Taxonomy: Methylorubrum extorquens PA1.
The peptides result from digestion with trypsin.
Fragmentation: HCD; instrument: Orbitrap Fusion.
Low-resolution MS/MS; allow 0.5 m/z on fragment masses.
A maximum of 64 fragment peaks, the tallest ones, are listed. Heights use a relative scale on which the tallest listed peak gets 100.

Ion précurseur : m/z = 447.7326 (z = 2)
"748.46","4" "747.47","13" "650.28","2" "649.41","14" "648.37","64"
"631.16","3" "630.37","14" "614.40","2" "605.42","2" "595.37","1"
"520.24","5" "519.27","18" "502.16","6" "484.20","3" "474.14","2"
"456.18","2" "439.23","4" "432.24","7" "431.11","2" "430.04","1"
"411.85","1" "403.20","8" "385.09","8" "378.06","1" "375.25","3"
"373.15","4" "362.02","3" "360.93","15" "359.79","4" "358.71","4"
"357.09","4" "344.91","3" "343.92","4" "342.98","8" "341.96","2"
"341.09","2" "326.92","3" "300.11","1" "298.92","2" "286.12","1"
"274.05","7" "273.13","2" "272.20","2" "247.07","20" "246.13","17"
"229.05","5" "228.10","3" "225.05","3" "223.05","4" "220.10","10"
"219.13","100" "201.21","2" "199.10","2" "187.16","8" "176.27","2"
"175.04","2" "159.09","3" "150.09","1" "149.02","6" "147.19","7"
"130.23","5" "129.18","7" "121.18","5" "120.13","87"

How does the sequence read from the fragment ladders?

The precursor, m/z 447.7326 with charge state 2+, has neutral mass 893.451 Da.

y series, reading in from the C-terminus, initial value water plus a proton (19.018):
y1 147.19: +128.17 = K/Q
y2 246.13: +98.94 = V
y3 375.25: +129.12 = E
y4 432.24: +56.99 = G
y5 519.27: +87.03 = S
y6 648.37: +129.10 = E
y7 747.47: +99.10 = V
Gap between the last y ion and the whole peptide (MH+): 146.99 = F

b ions: N-terminus first, starting mass one proton (1.007):
b2 247.07: +246.06 = a gap that fits D + M, or F + V, or M(+15.99) + V (order open)
b 520.24: +273.17 = a gap that fits C(+57.02) + L/I, or S + W (order open)
Difference between MH+ less water and the last b ion: 356.21 = residues left unassigned

With a calculated mass of 893.449 Da, FVESGEVK is the matched peptide. Note that the steps do not separate K from Q.

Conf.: 0.99
Explained peaks: y1-H2O 129.18, y1 147.19, a2 219.13, y2 246.13, b2 247.07, y3 375.25, y4 432.24, y5 519.27, b5 520.24, y6-H2O 630.37, y6 648.37, y6+i 649.41, y7 747.47